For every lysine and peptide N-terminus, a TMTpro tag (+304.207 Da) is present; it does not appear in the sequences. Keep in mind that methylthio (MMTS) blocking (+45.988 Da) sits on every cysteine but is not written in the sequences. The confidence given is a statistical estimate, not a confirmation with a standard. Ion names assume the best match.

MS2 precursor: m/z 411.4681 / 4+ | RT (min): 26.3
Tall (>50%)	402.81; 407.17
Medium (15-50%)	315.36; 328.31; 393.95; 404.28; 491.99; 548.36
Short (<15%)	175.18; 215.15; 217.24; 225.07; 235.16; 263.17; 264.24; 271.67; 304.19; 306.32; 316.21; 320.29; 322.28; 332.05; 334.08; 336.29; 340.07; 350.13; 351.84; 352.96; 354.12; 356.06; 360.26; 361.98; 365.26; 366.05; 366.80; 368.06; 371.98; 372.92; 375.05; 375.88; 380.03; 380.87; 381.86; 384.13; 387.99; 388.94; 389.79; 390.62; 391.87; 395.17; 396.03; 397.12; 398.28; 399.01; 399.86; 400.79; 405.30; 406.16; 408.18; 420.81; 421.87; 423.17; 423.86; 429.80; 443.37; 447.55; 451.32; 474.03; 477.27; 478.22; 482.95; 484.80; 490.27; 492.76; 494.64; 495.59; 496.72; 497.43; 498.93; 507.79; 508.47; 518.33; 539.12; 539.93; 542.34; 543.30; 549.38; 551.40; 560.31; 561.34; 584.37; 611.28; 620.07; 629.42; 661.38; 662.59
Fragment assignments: 304.19 -> y_2 +ER; 315.36 -> y_5++ +SHT; 423.17 -> y_7++ +SE; 491.99 -> y_8++ +H; 328.31 -> y_8+++; 366.05 -> y_9+++ +L; 477.27 -> b_2 +TA; 661.38 -> b_4 +AL; 507.79 -> b_7++ +HSE; 482.95 -> y_8-H2O++; 548.36 -> b_3 or y_9++; 407.17 -> precursor-H2O++++; 478.22 -> b_2 13C
Best match: TAALHSESHTER [99%]
Mods: only the fixed ones
Formula: C62[13C]7H112N20[15N]2O24
Calculated monoisotopic mass: 1641.8395 Da
Precursor error: +2.3 ppm
Share of listed intensity explained: 42%
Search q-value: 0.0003
From protein: Liprin-beta-2 (PPFIBP2, Q8ND30)
Location: 264-275
Organism: Homo sapiens
Precursor neutral mass: 1641.843 Da

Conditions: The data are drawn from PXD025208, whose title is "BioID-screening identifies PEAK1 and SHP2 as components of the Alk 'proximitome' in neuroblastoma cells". The sample was sourced from Homo sapiens. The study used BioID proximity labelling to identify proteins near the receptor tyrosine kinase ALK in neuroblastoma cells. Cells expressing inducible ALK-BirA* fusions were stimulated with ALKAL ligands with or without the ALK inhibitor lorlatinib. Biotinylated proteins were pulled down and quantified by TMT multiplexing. Streptavidin pull-down of biotinylated proteins, on-bead LysC/trypsin digestion, TMTpro 16-plex labelling, high-pH reversed-phase fractionation into 5 fractions; nanoLC C18 on Orbitrap Fusion Lumos, SPS-MS3 reporter quantitation. Sample conditions: strain: neuroblastoma cell line expressing inducible ALK-BirA*; material: cells; extract: streptavidin pull-down of biotinylated proteins. Protease for the digest: trypsin. Tandem mass spectra were obtained on Orbitrap Fusion Lumos by means of CID fragmentation. Fragment masses are of low resolution, good to about 0.5 m/z.